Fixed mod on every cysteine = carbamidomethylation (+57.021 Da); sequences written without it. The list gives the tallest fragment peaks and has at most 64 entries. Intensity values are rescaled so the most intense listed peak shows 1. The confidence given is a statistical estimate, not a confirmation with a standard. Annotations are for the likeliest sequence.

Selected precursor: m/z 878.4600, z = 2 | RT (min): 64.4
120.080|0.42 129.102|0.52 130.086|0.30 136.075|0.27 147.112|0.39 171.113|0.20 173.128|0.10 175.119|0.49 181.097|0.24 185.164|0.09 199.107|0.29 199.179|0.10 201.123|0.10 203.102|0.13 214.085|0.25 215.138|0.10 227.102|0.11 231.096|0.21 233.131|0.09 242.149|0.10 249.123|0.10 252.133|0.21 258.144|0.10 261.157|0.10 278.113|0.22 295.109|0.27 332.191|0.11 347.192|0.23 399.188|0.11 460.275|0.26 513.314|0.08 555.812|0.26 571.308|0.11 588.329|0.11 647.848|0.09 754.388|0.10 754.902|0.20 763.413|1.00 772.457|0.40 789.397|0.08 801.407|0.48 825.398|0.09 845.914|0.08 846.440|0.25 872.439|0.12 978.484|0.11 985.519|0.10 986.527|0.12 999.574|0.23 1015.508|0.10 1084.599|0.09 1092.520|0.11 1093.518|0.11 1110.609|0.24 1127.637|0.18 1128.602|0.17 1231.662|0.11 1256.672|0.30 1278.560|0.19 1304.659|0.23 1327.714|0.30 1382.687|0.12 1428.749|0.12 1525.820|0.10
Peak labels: 147.112 = y1 +K | 347.192 = y3 +AE | 460.275 = y4 +L | 588.329 = y5 +Q | 772.457 = y7 +AL | 999.574 = y9 +NL | 1127.637 = y10 +Q | 1256.672 = y11 +Q(+0.98) | 1327.714 = y12 +A | 1428.749 = y13 +T | 1525.820 = y14 +P | 763.413 = y14(2+) | 231.096 = b2 +TE | 129.102 = y1-18 | 130.086 = y1-17 | 258.144 = y2-18 | 571.308 = y5-17 | 1110.609 = y10-17 | 555.812 = y10-17(2+) | 754.902 = y14-17(2+) | 203.102 = a2 | 171.113 = internal PT-28 | 181.097 = internal PT-18 | 199.107 = internal PT | 227.102 = internal EP | 242.149 = internal LQ | 399.188 = internal EPTA
Hits:
1. TEPTAQ(+0.98)QNLALQLAEK, probability 95%
2. TEPTAQQ(+0.98)NLALQLAEK, probability 5%
Positional isomers that this scan does not fully resolve.
Chemical formula: C75H126N20O28
Theoretical neutral mass: 1754.9050 Da
Mass error: +0.2 ppm
Intensity explained: 53%
Backbone bonds with an ion: 11 of 15
Precursor neutral mass: 1754.905 Da

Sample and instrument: Organism: Homo sapiens. enzyme=trypsin. These are HCD spectra.